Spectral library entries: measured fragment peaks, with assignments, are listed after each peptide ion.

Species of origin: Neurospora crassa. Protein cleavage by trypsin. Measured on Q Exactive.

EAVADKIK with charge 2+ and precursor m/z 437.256
129.103; 100 "y1-H2O"
574.357; 49 "y5"
173.093; 35 "a2"
155.082; 31
428.251; 29 "parent-H2O^2"
147.113; 29 "y1"
183.077; 27 "b2-H2O"
110.072; 26
201.087; 24 "b2"
130.087; 24 "y1-NH3"
503.320; 22 "y4"
120.081; 21
136.076; 20
244.129; 20
102.056; 16 "a1"
143.118; 16
175.119; 16
226.119; 16
315.203; 15
282.146; 14 "b3-H2O"
254.150; 14
260.198; 14 "y2"
388.292; 14 "y3"
315.166; 14 "internal ADK"
305.137; 12
200.104; 12
673.426; 12 "y6"
195.089; 9
115.087; 9
410.240; 9
297.157; 9
171.113; 9
527.323; 9
116.071; 8
286.140; 7 "internal VAD"
357.212; 7 "internal DKI"
446.271; 6
674.417; 6
414.233; 5 "internal VADK"
258.145; 5
575.310; 5
215.139; 5
201.124; 5
101.072; 5
217.136; 5
287.681; 5 "y5^2"
242.186; 5 "y2-H2O"
323.149; 5
560.302; 4
532.287; 4
171.149; 4
240.135; 4
356.691; 4
169.098; 4
143.081; 4
339.203; 4
141.102; 4
218.150; 3
386.240; 3
509.308; 2
346.208; 2
185.093; 2
146.060; 2
158.092; 2
187.072; 2
744.467; 2 "y7"
239.115; 2
712.374; 2
215.102; 2
244.166; 2
400.254; 2
203.103; 2
166.050; 2
489.271; 2
629.339; 2
254.113; 2
197.129; 2
328.186; 2
361.203; 2
337.215; 2 "y6^2"
183.150; 2
185.165; 2
110.061; 2
127.087; 2
101.108; 2 "immonium K"
306.120; 2
107.049; 2
167.093; 2
360.875; 2
197.165; 2
250.120; 2
199.108; 2
213.086; 2
226.155; 1
462.255; 1
372.197; 1
465.247; 1
257.162; 1
219.150; 1
681.375; 1
Est. probability: 99%